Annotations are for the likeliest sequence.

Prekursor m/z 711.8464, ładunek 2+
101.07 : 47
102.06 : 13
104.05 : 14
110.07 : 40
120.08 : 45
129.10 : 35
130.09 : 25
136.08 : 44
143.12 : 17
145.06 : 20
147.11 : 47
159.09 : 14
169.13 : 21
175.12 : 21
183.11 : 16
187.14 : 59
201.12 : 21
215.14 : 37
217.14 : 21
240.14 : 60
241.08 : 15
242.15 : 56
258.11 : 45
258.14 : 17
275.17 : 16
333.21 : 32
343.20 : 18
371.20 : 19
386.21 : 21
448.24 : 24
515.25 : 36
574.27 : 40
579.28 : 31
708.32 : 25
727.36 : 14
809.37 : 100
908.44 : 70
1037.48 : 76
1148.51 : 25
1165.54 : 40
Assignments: [(101.07, "imm. Q"), (102.06, "imm. E"), (104.05, "imm. M"), (129.10, "y1-H2O"), (130.09, "y1-NH3"), (145.06, "b1"), (147.11, "y1"), (183.11, "internal VT-H2O"), (201.12, "internal VT"), (240.14, "b2-H2O"), (242.15, "internal LQ"), (258.11, "internal QE"), (258.14, "b2"), (333.21, "y3"), (371.20, "internal LQE"), (386.21, "b3"), (448.24, "y4"), (515.25, "b4"), (574.27, "y10-H2O²⁺"), (579.28, "y5"), (708.32, "y6"), (809.37, "y7"), (908.44, "y8"), (1037.48, "y9"), (1148.51, "y10-NH3"), (1165.54, "y10")]
Putative IDs:
1) [Carbamyl]-TLQEVTEMDSVK: high
Mods: carbamylation on the N-terminus; Elemental formula: C58H99N15O24S; Matched intensity: 71%; Cleavages seen: 10 of 11; From protein: Epiplakin (EPPK1, P58107); Taxon: Homo sapiens; Observed mass: 1421.678 Da; Order not shown by the fragments: S10-V11

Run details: The biological material was derived from Homo sapiens. The proteins were cleaved with trypsin. Tandem mass spectra were obtained by HCD.